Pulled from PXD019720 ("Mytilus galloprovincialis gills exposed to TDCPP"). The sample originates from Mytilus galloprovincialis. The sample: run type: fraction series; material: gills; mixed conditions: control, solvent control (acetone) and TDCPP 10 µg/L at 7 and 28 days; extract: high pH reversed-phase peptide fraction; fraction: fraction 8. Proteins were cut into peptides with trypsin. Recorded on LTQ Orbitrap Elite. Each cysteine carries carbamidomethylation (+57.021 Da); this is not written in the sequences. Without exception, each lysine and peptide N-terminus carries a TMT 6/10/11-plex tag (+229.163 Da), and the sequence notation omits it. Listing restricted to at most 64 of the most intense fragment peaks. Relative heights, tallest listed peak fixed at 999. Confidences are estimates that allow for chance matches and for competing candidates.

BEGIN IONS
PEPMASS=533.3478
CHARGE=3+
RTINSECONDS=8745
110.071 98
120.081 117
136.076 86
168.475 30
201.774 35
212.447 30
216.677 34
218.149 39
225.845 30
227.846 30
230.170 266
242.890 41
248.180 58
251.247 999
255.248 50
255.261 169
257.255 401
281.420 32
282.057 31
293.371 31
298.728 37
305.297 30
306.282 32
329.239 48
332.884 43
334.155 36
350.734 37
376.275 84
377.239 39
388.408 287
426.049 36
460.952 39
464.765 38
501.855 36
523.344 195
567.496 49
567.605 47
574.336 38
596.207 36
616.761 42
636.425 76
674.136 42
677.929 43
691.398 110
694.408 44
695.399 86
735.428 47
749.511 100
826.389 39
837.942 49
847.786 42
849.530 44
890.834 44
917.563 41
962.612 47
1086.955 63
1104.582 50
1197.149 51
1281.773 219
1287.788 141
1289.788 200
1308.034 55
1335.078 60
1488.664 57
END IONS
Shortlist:
1) FKDLIFK, probability 0.90
Mods: only the fixed ones
Elemental formula: C70[13C]12H131N12[15N]3O16
Matched intensity: 17%
Backbone bonds with an ion: 5 of 6
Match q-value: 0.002
Measured neutral mass: 1597.022 Da
Residues the ladder does not order: K2-D3
Peaks accounted for: cleaved tag = 230.170, y2 = 523.344, immonium F = 120.081, y4 = 749.511, y1 = 376.275, y3 = 636.425, b4 = 962.612, b3 = 849.530, b1 = 377.239